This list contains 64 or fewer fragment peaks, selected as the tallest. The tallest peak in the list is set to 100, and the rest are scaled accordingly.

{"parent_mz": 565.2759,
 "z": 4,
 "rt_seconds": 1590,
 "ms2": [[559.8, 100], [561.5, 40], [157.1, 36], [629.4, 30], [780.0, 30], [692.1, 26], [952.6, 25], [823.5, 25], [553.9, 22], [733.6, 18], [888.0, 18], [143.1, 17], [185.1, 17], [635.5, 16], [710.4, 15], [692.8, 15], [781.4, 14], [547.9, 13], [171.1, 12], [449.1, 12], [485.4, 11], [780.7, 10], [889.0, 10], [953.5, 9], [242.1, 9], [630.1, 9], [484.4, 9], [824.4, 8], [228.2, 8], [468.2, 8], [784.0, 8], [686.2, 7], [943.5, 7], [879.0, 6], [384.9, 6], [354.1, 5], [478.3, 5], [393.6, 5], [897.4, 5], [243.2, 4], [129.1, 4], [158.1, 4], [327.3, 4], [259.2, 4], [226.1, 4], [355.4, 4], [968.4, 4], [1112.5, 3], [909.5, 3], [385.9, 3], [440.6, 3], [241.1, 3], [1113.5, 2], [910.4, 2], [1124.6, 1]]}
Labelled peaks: y1-H2O+ = 129.1, a2+ = 157.1, b2+ = 185.1, b3+ = 242.1, y2-NH3+ = 259.2, a4+ = 327.3, b4+ = 355.4, b5+ = 484.4, y16-H2O+++ = 629.4, y16+++ = 635.5, y18+++ = 692.1, y13++ = 780.0, y14++ = 823.5, y15-H2O++ = 879.0, y15++ = 888.0, y16-H2O++ = 943.5, y16++ = 952.6
Proposed sequence: ALGLEESPEEEGKAREQEEK (confidence 0.90)
Modifications: none | Formula: C93H152N26O39 | Precursor error: +1.5 ppm | Intensity explained: 38% | Bond coverage: 6 of 19 | Protein match: Microtubule-associated protein 1A (Map1a, Q9QYR6) | Precursor neutral mass: 2257.074 Da

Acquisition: The origin of the sample is Mus musculus. Conditions of this sample: strain: Swiss; material: brain synaptic membrane fraction; time: postnatal day 15. The protease here was trypsin. Mass spectrometer: Orbitrap Fusion. Fragmentation method: HCD. Fragment masses are of low resolution, good to about 0.5 m/z.